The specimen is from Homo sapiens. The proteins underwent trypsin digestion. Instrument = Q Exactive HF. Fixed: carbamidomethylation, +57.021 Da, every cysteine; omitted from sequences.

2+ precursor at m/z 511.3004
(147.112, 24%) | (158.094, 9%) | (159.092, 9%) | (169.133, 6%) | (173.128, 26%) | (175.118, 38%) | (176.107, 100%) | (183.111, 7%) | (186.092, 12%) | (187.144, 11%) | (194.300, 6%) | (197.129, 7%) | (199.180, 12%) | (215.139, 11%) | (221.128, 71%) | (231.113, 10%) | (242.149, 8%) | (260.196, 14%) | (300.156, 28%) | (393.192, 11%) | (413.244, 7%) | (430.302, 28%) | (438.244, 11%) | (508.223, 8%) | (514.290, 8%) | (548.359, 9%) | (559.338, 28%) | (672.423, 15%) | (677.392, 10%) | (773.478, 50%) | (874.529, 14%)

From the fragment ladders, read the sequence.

Precursor m/z = 511.3004, charge = 2+, neutral mass = 1020.586 Da.

For the y series, read from the C-terminus and start from water plus a proton (19.018):
y1 147.112: +128.094 = K
y2 260.196: +113.084 = L/I
y4 430.302: +170.106 = a mass that would fit A + V, or G + L/I
y5 559.338: +129.036 = E
y6 672.423: +113.085 = L/I
y7 773.478: +101.055 = T
y8 874.529: +101.051 = T
What is left from the last y ion to MH+: 147.06 = F

Sequence with mass gaps: FTTLE<gap 170.106>LK. Leu and Ile weigh the same, so both are written L.

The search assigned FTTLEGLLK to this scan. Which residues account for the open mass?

170.106 = GL (calculated 170.106)
The peptide's calculated mass is 1020.586 Da.

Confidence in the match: 0.99
Annotated peaks: y1 = 147.112, internal-TL-CO = 187.144, internal-TL-H2O = 197.129, internal-TL = 215.139, a2 = 221.128, b2-H2O = 231.113, y2 = 260.196, internal-LEG = 300.156, y4 = 430.302, y5 = 559.338, y6 = 672.423, y7 = 773.478, y8 = 874.529